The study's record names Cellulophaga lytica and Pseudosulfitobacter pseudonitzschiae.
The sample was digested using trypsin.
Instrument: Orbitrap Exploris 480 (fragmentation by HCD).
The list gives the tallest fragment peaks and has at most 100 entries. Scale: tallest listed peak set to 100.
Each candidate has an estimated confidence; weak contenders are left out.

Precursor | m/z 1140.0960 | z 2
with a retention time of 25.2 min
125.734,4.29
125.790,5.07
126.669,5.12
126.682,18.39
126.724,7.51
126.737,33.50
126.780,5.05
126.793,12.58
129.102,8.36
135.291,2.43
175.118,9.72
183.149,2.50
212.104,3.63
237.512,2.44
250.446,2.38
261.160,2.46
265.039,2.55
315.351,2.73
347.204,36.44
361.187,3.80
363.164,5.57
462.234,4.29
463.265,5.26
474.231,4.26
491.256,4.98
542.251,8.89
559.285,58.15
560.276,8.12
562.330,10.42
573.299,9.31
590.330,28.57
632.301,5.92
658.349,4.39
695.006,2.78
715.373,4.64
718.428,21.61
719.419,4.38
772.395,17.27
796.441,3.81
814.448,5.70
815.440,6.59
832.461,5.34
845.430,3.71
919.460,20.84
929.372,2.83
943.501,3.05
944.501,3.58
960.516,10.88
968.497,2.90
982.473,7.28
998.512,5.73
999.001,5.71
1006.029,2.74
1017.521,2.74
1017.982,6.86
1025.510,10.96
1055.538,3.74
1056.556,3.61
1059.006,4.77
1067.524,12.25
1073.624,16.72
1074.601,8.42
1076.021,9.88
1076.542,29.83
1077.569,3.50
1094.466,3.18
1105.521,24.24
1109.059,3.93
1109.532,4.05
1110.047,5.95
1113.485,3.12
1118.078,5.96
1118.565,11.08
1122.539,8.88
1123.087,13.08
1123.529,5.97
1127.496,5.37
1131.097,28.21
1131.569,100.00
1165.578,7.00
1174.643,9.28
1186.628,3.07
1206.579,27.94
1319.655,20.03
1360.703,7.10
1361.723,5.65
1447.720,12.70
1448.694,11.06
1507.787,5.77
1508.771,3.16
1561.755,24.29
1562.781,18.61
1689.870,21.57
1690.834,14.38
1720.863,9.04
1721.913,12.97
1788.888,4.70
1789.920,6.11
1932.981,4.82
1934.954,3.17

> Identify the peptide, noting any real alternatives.
* KTNFVKNQLTGEFGGVPDTAR: very strong, 99%

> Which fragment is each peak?
175.118 -> y1 +R | 347.204 -> y3 +TA | 462.234 -> y4 +D | 559.285 -> y5 +P | 658.349 -> y6 +V | 715.373 -> y7 +G | 772.395 -> y8 +G | 919.460 -> y9 +F | 1105.521 -> y11 +GE | 1206.579 -> y12 +T | 1319.655 -> y13 +L | 1447.720 -> y14 +Q | 1561.755 -> y15 +N | 1689.870 -> y16 +K | 845.430 -> y16++ | 968.497 -> y18++ +FV | 1025.510 -> y19++ +N | 491.256 -> b4 | 590.330 -> b5 +V | 718.428 -> b6 +K | 832.461 -> b7 +N | 960.516 -> b8 +Q | 1073.624 -> b9 +L | 1174.643 -> b10 +T | 1360.703 -> b12 +GE | 1507.787 -> b13 +F | 1932.981 -> b18 | 1017.521 -> b19++ +T | 542.251 -> y5-NH3 | 1067.524 -> y20-NH3++ | 474.231 -> b4-NH3 | 573.299 -> b5-NH3 | 814.448 -> b7-H2O | 815.440 -> b7-NH3 | 943.501 -> b8-NH3 | 463.265 -> a4 | 562.330 -> a5 | 1131.097 -> precursor-H2O++ | 1131.569 -> precursor-NH3++ | 361.187 -> internal NFV | 363.164 -> internal TNF | 944.501 -> b8-NH3 M+1

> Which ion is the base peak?
m/z 1131.569 is assigned as precursor-NH3++, that is, the whole peptide after loss of ammonia.

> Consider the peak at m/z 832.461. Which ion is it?
m/z 832.461 is identified as b7, representing the first 7 residues (KTNFVKN), charge 1+.

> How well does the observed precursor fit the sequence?
The expected m/z is 1140.0926, making the error +3.0 ppm.